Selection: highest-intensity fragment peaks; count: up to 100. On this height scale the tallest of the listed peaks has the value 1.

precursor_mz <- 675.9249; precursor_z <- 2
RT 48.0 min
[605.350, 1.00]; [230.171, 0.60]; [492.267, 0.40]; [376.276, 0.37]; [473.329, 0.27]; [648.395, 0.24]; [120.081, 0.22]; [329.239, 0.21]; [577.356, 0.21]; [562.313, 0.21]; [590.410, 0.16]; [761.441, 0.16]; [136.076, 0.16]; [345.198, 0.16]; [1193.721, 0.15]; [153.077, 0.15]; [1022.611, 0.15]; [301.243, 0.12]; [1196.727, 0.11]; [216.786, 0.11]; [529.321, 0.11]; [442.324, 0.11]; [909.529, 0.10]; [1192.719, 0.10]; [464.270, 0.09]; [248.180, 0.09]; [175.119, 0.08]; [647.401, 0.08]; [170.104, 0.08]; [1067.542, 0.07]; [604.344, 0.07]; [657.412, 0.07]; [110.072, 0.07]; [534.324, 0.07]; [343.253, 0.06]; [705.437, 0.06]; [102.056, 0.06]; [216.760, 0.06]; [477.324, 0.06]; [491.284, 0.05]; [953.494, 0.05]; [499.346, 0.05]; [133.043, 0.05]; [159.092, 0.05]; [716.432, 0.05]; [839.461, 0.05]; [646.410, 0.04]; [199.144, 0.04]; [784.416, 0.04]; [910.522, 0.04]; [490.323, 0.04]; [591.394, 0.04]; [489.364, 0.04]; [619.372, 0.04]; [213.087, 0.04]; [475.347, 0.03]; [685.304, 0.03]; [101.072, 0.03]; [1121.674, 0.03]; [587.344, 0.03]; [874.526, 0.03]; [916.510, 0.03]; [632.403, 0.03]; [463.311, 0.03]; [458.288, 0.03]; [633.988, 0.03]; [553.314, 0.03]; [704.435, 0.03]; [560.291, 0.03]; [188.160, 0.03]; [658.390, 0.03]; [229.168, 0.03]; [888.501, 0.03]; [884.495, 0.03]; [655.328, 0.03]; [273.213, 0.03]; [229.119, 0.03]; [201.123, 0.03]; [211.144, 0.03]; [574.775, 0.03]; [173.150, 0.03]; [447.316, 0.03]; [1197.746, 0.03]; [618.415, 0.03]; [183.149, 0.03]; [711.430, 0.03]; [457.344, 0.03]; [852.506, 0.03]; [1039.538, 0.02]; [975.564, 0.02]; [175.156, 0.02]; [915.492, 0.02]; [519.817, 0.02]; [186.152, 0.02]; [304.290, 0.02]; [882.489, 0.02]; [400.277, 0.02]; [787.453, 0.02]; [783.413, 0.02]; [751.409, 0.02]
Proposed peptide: (tmt)-VLGFDLTK(tmt) - 0.99
Mass error: +2.1 ppm | Protein: Bromodomain adjacent to zinc finger domain, 2A (Baz2a, A0ABK0LBX1) | Organism: Rattus norvegicus | Order taken from the database: none
Marked peaks: 120.08: immonium F | 230.17: intact tag | 301.24: a1 | 329.24: b1 | 376.28: y1 | 442.32: b2 | 477.32: y2 | 499.35: b3 | 590.41: y3 | 618.42: a4 | 646.41: b4 | 705.44: y4 | 761.44: b5 | 852.51: y5 | 874.53: b6 | 909.53: y6 | 1022.61: y7

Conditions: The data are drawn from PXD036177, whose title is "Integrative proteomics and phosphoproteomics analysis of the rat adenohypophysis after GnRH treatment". The biological material was derived from Rattus norvegicus. Experimental condition: material: adenohypophysis; multiplexed conditions: negative control and GnRH (gonadorelin) treated. The proteins underwent trypsin digestion. Fragment spectra were generated by HCD and measured on Q Exactive HF.